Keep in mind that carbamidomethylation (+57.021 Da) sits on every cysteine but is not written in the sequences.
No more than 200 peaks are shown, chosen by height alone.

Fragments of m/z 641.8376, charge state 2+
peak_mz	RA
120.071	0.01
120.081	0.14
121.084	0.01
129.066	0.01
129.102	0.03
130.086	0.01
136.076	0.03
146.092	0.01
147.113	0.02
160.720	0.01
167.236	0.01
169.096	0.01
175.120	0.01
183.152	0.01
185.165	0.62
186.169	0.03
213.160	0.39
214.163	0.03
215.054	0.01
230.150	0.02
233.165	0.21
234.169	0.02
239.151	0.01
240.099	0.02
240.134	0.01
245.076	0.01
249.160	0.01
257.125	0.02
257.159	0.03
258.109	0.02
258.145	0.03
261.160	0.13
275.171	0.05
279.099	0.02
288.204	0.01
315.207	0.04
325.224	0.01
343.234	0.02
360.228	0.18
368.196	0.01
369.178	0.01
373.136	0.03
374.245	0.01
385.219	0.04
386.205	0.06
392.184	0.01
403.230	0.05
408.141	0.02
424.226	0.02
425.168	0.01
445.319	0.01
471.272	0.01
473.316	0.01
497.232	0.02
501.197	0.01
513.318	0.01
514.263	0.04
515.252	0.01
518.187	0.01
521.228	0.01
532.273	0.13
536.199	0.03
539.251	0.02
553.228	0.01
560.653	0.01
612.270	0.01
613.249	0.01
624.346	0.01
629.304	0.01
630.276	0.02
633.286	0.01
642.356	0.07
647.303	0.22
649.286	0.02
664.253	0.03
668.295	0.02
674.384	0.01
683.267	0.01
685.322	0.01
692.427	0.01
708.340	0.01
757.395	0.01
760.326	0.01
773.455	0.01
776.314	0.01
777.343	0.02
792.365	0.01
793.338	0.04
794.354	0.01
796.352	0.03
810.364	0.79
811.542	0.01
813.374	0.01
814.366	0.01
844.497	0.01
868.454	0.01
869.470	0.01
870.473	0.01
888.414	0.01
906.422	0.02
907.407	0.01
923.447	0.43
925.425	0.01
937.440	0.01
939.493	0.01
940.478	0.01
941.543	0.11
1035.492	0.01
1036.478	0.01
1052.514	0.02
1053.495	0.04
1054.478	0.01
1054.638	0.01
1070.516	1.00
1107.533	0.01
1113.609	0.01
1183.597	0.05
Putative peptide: VIFLYDEQQK
Probability: 0.99
Alternatives: none
PTMs: none; Formula: C60H91N13O18; Precursor mass error: +0.1 ppm; Matched intensity: 87%; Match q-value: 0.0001; Observed mass: 1281.661 Da; Residues whose order the peaks leave open: none
Assigned peaks:
  147.113 y1+
  275.171 y2+
  403.230 y3+
  532.273 y4+
  647.303 y5+
  810.364 y6+
  923.447 y7+
  1070.516 y8+
  1183.597 y9+
  213.160 b2+
  360.228 b3+
  473.316 b4+
  129.102 y1-H2O+
  130.086 y1-NH3+
  257.159 y2-H2O+
  258.145 y2-NH3+
  385.219 y3-H2O+
  386.205 y3-NH3+
  514.263 y4-H2O+
  630.276 y5-NH3+
  793.338 y6-NH3+
  906.422 y7-NH3+
  1052.514 y8-H2O+
  1053.495 y8-NH3+
  185.165 a2+
  445.319 a4+
  233.165 internal-IF-CO
  240.099 internal-EQ-H2O
  245.076 internal-DE
  257.125 internal-QQ
  258.109 internal-EQ
  261.160 internal-IF
  279.099 internal-YD
  373.136 internal-DEQ
  374.245 internal-IFL
  392.184 internal-LYD
  408.141 internal-YDE
  424.226 internal-FLY
  501.197 internal-DEQQ
  521.228 internal-LYDE
  536.199 internal-YDEQ
  539.251 internal-FLYD
  120.081 imm(F)
  136.076 imm(Y)
  121.084 imm(F) isotope
  186.169 a2+ isotope
  214.163 b2+ isotope
  234.169 internal-IF-CO isotope

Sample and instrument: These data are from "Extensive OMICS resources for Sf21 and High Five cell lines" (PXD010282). The study's record names Spodoptera frugiperda and Trichoplusia ni. Sample conditions: strain: High Five; material: cells; extract: tryptic peptides, high pH reversed-phase prefractionated; method: MaxQuant Andromeda peak list, HCD FTMS. For digestion, trypsin was used. Where isotope peaks gave a fragment's charge, it was converted to its singly charged m/z.